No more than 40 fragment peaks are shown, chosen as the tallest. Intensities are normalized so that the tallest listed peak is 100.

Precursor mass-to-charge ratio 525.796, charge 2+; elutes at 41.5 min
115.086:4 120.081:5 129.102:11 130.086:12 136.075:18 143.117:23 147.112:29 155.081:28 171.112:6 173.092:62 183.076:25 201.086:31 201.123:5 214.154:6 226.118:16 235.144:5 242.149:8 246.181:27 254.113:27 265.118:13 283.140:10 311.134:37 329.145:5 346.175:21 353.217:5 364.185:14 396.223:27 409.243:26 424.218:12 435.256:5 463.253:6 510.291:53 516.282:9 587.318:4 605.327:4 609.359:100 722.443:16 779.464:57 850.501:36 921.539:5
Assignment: EAAGIVTYVK [0.99]
Modifications: none | Elemental formula: C48H79N11O15 | Calculated mass: 1049.5757 Da | Intensity explained: 84% | Backbone bonds with an ion: 9 of 9 | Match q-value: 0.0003 | Precursor neutral mass: 1049.577 Da
Interpreted peaks:
115.086 4 ?
120.081 5 ?
129.102 11 y1-H2O+
130.086 12 y1-NH3+
136.075 18 imm. Y
143.117 23 int. GI-CO
147.112 29 y1+
155.081 28 ?
171.112 6 int. GI
173.092 62 a2+
183.076 25 b2-H2O+
201.086 31 b2+
201.123 5 int. VT
214.154 6 ?
226.118 16 ?
235.144 5 ?
242.149 8 int. AGI
246.181 27 y2+
254.113 27 b3-H2O+
265.118 13 int. TY
283.140 10 ?
311.134 37 b4-H2O+
329.145 5 b4+
346.175 21 int. VTY-H2O
353.217 5 ?
364.185 14 int. VTY
396.223 27 ?
409.243 26 y3+
424.218 12 b5-H2O+
435.256 5 ?
463.253 6 int. VTYV
510.291 53 y4+
516.282 9 ?
587.318 4 ?
605.327 4 ?
609.359 100 y5+
722.443 16 y6+
779.464 57 y7+
850.501 36 y8+
921.539 5 y9+

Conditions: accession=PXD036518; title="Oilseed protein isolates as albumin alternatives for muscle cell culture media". Recorded for this sample: organism: Brassica napus; material: rapeseed protein isolate; extract: alkaline extraction, acid precipitation, soluble at pH 7.2, ultrafiltration 3 kDa. The proteins had been digested by trypsin. These are HCD spectra acquired on Orbitrap Exploris 480.